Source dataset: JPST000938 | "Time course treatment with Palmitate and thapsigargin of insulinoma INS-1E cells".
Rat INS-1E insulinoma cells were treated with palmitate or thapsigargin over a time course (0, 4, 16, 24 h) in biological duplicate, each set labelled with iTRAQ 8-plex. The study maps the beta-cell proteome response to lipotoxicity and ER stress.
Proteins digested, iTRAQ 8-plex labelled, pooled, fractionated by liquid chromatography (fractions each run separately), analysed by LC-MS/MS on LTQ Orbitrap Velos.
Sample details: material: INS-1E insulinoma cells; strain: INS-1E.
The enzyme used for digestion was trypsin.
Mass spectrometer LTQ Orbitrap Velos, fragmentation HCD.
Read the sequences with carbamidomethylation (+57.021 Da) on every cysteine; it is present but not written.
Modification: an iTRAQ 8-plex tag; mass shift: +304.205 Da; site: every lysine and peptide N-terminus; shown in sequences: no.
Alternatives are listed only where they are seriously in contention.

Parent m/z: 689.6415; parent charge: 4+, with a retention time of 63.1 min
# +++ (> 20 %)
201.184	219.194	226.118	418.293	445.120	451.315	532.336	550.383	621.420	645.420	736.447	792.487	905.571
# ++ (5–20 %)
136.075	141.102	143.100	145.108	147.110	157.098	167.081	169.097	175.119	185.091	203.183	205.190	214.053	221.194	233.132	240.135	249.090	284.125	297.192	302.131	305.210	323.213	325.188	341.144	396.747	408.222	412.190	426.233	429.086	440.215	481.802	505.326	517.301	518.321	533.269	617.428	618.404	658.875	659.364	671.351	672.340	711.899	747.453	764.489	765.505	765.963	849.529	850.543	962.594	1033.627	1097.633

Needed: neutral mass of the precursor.
Multiplying (m/z − 1.00728) by 4 gives a neutral mass of 2754.537 Da.

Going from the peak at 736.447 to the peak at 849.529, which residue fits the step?
Gap 113.082: leucine or isoleucine (L/I), residue mass 113.084.

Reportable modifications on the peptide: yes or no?
Yes, oxidation on M16.

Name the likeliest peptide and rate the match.
LNLFIGASVDPAGVTM(ox)IDAVK (0.99)

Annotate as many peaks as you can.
{"int(PA-CO)": 141.102, "int(GV)": 157.098, "int(PA)": 169.097, "int(PAG)": 226.118, "int(TM(ox))": 249.090, "int(DPA)": 284.125, "int(SVD)": 302.131, "tag ion": 305.210, "int(PAGV)": 325.188, "int(DPAG)": 341.144, "b1": 418.293, "int(PAGVT)": 426.233, "y1": 451.315, "b2": 532.336, "y2": 550.383, "a3": 617.428, "y3": 621.420, "b3": 645.420, "y4": 736.447, "a4": 764.489, "a4 13C": 765.505, "b4": 792.487, "y5": 849.529, "y5 13C": 850.543, "b5": 905.571, "b6": 962.594, "b7": 1033.627}

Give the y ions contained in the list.
y1, y2, y3, y4 and y5.

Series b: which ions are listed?
b1, b2, b3, b4, b5, b6 and b7.

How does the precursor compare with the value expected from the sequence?
Referenced to the computed m/z of 689.6436, the error is -3.0 ppm.